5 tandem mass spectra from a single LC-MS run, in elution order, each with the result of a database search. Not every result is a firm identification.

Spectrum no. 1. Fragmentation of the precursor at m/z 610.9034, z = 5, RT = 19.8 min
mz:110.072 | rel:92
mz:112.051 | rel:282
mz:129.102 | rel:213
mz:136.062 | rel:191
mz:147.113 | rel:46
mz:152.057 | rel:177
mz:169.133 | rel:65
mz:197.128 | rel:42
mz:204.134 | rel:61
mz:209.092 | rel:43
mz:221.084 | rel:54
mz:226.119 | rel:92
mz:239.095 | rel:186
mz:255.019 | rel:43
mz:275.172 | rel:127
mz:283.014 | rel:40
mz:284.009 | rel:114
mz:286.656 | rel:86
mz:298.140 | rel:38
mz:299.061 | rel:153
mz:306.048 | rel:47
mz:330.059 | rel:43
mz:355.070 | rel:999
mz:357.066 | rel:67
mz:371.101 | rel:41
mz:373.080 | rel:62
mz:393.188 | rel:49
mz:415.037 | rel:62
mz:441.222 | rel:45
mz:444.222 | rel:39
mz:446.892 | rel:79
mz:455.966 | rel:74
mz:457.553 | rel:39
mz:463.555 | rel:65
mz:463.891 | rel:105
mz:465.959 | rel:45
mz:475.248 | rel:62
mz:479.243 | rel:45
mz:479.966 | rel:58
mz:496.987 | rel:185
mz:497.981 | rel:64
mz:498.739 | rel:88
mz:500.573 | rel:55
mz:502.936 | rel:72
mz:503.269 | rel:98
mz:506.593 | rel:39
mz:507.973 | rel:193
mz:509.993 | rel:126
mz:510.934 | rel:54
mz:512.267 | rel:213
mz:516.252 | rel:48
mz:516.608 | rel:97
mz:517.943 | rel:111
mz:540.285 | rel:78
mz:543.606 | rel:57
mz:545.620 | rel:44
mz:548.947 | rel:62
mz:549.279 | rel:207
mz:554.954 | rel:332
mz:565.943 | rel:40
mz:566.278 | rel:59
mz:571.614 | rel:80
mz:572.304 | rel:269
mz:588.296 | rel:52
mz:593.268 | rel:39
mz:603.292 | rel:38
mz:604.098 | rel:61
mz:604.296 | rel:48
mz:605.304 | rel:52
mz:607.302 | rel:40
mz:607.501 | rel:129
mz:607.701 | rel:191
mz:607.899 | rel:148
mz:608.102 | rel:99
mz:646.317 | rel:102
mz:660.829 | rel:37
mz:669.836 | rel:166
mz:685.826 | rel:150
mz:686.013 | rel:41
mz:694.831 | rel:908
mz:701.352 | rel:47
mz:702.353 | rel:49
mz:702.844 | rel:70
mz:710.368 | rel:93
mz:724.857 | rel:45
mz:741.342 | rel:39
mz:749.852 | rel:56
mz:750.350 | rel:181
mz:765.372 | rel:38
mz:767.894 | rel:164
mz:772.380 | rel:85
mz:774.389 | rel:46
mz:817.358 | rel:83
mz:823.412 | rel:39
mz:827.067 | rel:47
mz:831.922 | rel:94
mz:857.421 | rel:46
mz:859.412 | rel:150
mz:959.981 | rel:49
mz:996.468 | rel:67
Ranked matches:
1) DKKEEKEGKHEPVQPSAHHSAEPAEAGK - near certain
Labelled peaks:
110.072: immonium H
129.102: y(1)-H2O
147.113: y(1)
169.133: int(PV-CO)
197.128: int(PV)
204.134: y(2)
226.119: b(2)-H2O
275.172: y(3)
286.656: y(6) 2+
298.140: int(AEP)
393.188: int(PSAH)
444.222: b(7) 2+
446.892: b(11) 3+
463.555: y(14) 3+
463.891: y(14) 3+ isotope
475.248: y(5)
479.243: b(12) 3+
498.739: y(10) 2+
512.267: b(13) 3+
554.954: b(14) 3+
571.614: y(17) 3+
572.304: y(6)
605.304: b(10) 2+
607.302: parent-H2O 5+
607.501: parent-NH3 5+
607.701: parent-NH3 5+ isotope
607.899: parent-NH3 5+ 2nd isotope
608.102: parent-NH3 5+ 3rd isotope
660.829: b(11)-H2O 2+
669.836: b(11) 2+
685.826: y(14)-H2O 2+
694.831: y(14) 2+
701.352: y(7)
749.852: y(15)-H2O 2+
750.350: y(15)-NH3 2+
767.894: b(13) 2+
772.380: y(8)
823.412: b(14)-NH3 2+
827.067: b(22) 3+
831.922: b(14) 2+
859.412: y(9)
996.468: y(10)

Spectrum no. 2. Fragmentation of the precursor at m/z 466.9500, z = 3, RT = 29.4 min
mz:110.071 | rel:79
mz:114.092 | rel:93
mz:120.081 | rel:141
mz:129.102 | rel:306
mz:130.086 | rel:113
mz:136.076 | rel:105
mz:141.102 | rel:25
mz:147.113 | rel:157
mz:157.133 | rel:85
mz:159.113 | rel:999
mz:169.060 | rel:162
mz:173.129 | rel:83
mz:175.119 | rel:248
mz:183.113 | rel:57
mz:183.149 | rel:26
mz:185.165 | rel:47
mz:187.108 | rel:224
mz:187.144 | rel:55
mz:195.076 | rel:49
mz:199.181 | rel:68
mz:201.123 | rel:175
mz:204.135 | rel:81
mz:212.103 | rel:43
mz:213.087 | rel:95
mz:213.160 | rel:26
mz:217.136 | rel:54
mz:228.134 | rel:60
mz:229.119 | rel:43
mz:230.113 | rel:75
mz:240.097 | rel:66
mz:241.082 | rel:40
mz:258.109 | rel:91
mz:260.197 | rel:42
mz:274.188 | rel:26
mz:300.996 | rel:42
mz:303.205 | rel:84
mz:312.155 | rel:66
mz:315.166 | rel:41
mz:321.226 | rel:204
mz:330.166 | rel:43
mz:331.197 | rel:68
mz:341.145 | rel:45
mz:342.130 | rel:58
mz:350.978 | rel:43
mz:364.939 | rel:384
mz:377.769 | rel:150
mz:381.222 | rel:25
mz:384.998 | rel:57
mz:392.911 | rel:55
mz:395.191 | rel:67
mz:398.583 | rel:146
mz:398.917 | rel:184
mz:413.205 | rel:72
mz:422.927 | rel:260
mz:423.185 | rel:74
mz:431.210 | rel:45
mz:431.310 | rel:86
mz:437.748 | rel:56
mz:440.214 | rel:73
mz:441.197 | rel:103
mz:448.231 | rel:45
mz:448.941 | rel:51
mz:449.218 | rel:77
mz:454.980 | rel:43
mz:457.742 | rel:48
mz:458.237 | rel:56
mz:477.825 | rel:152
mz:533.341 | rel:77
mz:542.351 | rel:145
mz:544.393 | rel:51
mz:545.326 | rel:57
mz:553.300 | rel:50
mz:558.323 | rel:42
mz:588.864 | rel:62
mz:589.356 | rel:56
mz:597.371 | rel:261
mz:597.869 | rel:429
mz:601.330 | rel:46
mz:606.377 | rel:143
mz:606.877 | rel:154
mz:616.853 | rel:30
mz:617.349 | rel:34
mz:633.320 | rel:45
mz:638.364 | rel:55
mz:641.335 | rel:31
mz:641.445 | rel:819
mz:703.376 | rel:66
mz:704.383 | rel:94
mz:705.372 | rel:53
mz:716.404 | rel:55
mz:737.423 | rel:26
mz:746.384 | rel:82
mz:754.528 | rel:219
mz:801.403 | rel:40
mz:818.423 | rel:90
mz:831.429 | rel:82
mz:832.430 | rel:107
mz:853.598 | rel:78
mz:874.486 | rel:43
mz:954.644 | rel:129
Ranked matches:
1) SVQETVLPIKKR at M+1 - toss-up
2) SVQ(deam)ETVLPIKKR - long shot
The extra dalton could be deamidation or an isotope peak.
Labelled peaks for the first candidate:
159.113: a(2)
173.129: int(TV-CO)
175.119: y(1)
183.113: int(TV-H2O)
185.165: int(VL-CO)
187.108: b(2)
201.123: int(TV)
213.160: int(VL)
228.134: int(VQ)
230.113: int(QE-CO)
240.097: int(QE-H2O)
258.109: int(QE)
312.155: int(ETV-H2O)
315.166: b(3)
321.226: y(5) 2+
330.166: int(ETV)
377.769: y(6) 2+
431.310: y(3)
477.825: y(8) 2+
533.341: y(9)-H2O 2+
542.351: y(9) 2+
544.393: y(4)
597.371: y(10)-H2O 2+
597.869: y(10)-NH3 2+
606.377: y(10) 2+
606.877: y(10) 2+ isotope
641.445: y(5)
754.528: y(6)
853.598: y(7)
954.644: y(8)

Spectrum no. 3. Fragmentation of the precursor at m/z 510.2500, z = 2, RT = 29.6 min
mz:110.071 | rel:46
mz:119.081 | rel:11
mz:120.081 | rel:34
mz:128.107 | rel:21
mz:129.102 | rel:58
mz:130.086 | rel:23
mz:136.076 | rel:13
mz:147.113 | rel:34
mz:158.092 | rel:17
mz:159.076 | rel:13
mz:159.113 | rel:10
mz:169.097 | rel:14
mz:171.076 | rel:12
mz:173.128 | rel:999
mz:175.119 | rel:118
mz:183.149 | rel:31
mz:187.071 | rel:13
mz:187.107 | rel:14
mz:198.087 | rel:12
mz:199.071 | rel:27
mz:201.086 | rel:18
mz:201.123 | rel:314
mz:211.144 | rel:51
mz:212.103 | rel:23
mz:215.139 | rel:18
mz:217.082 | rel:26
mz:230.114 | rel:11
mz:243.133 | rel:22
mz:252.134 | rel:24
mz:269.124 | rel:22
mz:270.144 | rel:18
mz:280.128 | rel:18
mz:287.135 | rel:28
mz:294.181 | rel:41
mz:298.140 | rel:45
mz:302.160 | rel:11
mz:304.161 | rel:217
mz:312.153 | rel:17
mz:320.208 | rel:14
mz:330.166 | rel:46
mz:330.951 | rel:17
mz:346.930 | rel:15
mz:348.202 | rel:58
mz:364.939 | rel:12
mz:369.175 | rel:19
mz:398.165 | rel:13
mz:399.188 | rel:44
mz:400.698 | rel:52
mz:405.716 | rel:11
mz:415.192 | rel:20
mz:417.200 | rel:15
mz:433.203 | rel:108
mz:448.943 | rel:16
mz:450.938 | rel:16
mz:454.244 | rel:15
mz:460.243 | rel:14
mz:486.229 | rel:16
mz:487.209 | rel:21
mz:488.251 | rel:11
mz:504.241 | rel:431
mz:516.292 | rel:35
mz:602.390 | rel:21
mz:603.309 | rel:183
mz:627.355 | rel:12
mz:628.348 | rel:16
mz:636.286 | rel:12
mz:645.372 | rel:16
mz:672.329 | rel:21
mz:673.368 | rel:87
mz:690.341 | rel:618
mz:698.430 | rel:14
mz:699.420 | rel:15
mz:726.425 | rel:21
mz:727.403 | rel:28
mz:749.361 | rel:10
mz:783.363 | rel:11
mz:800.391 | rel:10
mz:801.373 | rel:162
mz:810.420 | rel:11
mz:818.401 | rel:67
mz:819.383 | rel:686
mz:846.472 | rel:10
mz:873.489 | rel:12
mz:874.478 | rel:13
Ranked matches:
1) SLQ(deam)SVAEER - very likely
Labelled peaks:
158.092: y(1)-NH3
159.113: int(SV-CO)
169.097: int(SV-H2O)
173.128: a(2)
175.119: y(1)
187.107: int(SV)
199.071: int(Q(deam)S-H2O)
201.086: int(AE)
201.123: b(2)
215.139: int(LQ(deam)-CO)
217.082: int(Q(deam)S)
243.133: int(LQ(deam))
287.135: y(2)-NH3
302.160: y(5) 2+
304.161: y(2)
312.153: b(3)-H2O
330.166: b(3)
399.188: b(4)-H2O
415.192: y(3)-H2O
417.200: b(4)
433.203: y(3)
486.229: y(4)-H2O
487.209: y(4)-NH3
504.241: y(4)
603.309: y(5)
672.329: y(6)-H2O
690.341: y(6)
801.373: y(7)-H2O
819.383: y(7)

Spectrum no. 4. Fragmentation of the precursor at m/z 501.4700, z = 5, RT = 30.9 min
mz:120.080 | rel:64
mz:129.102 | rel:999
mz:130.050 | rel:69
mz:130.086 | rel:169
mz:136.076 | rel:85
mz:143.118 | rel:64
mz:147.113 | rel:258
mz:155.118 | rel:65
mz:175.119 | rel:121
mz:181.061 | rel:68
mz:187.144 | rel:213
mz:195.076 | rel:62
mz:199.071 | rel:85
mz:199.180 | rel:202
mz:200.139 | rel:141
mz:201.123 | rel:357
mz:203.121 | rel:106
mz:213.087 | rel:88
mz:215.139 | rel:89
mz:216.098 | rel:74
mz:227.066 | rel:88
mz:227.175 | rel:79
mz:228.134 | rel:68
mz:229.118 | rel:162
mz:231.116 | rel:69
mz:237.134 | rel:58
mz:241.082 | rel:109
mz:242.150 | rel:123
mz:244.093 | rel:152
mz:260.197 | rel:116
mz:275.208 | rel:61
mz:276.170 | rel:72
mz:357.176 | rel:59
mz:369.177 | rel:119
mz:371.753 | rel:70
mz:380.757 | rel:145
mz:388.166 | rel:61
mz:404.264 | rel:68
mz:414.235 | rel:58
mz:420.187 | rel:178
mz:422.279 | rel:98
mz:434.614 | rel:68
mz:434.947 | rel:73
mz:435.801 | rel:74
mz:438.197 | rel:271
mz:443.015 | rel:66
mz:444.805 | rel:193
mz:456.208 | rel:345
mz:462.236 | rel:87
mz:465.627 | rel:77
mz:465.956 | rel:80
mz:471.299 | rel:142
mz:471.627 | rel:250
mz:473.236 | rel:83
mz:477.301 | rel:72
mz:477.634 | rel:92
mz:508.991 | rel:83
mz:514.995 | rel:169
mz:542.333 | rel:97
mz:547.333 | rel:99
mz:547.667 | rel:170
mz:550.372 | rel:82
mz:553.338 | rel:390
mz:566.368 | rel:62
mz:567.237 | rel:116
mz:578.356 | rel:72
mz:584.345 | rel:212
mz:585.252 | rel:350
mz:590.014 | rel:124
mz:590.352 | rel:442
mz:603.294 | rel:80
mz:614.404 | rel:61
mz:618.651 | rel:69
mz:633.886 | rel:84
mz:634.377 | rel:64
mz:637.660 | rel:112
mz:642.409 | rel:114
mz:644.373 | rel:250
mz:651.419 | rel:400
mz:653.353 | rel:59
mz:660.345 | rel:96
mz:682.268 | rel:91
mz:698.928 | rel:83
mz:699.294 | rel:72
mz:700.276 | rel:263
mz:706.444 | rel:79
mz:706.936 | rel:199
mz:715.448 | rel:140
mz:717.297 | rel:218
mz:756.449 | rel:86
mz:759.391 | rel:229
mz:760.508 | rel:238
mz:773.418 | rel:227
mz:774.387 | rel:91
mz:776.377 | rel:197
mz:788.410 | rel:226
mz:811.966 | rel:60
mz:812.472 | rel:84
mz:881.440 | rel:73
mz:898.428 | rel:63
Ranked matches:
1) EEKSEDQDLQGLKDKPLKFKK - very likely
Labelled peaks:
120.080: immonium F
129.102: y(1)-H2O
130.086: y(1)-NH3
147.113: y(1)
241.082: b(2)-H2O
275.208: y(2)
357.176: int(QDL)
369.177: b(3)-H2O
380.757: y(6) 2+
404.264: y(3)-H2O
414.235: int(GLKD)
422.279: y(3)
434.614: y(11) 3+
434.947: y(11) 3+ isotope
444.805: y(7) 2+
456.208: b(4)-H2O
477.301: y(12) 3+
477.634: y(12) 3+ isotope
514.995: y(13) 3+
550.372: y(4)
553.338: y(14) 3+
566.368: y(9) 2+
585.252: b(5)-H2O
614.404: int(PLKFK)
642.409: y(11)-H2O 2+
651.419: y(11) 2+
700.276: b(6)-H2O
706.444: y(12)-H2O 2+
706.936: y(12)-NH3 2+
715.448: y(12) 2+
760.508: y(6)

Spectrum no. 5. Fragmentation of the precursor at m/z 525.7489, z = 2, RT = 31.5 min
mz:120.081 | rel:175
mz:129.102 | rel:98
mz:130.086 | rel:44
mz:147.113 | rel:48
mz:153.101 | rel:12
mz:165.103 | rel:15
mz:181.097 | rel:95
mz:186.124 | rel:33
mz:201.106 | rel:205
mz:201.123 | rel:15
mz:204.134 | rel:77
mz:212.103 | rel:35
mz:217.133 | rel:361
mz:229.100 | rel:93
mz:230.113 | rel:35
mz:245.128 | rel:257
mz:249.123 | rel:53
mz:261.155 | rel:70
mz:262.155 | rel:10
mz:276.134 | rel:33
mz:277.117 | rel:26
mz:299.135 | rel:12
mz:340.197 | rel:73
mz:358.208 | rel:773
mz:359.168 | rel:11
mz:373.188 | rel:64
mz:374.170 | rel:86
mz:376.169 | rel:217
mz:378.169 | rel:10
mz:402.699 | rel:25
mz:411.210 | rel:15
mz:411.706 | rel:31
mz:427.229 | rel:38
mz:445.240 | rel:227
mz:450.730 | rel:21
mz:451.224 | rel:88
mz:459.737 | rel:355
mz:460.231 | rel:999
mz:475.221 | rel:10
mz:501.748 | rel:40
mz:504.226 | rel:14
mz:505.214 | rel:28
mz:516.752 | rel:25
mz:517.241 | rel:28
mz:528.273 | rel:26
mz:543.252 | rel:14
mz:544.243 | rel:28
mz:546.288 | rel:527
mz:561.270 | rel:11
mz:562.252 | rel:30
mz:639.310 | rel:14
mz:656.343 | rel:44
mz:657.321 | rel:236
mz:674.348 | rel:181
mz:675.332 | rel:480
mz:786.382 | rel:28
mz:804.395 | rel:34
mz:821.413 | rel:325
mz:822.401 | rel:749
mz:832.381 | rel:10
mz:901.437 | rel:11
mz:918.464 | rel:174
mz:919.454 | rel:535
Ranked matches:
1) MPFQ(deam)TSPGGK - very likely
Labelled peaks:
120.081: immonium F
129.102: y(1)-H2O
130.086: y(1)-NH3
147.113: y(1)
186.124: y(2)-H2O
201.106: a(2)
204.134: y(2)
212.103: int(PGG)
217.133: int(PF-CO)
229.100: b(2)
245.128: int(PF)
249.123: int(FQ(deam)-CO)
261.155: y(3)
277.117: int(FQ(deam))
299.135: int(SPGG)
340.197: y(4)-H2O
358.208: y(4)
374.170: int(PFQ(deam))
376.169: b(3)
378.169: int(FQ(deam)T)
402.699: y(8)-H2O 2+
411.706: y(8) 2+
427.229: y(5)-H2O
445.240: y(5)
451.224: y(9)-H2O 2+
460.231: y(9) 2+
475.221: int(PFQ(deam)T)
505.214: b(4)
517.241: parent-NH3 2+
528.273: y(6)-H2O
546.288: y(6)
562.252: int(PFQ(deam)TS)
657.321: y(7)-H2O
675.332: y(7)
804.395: y(8)-H2O
822.401: y(8)
901.437: y(9)-H2O
919.454: y(9)

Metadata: Species of origin: Homo sapiens. Peptides were produced with trypsin as the protease. How were the ions fragmented? By HCD.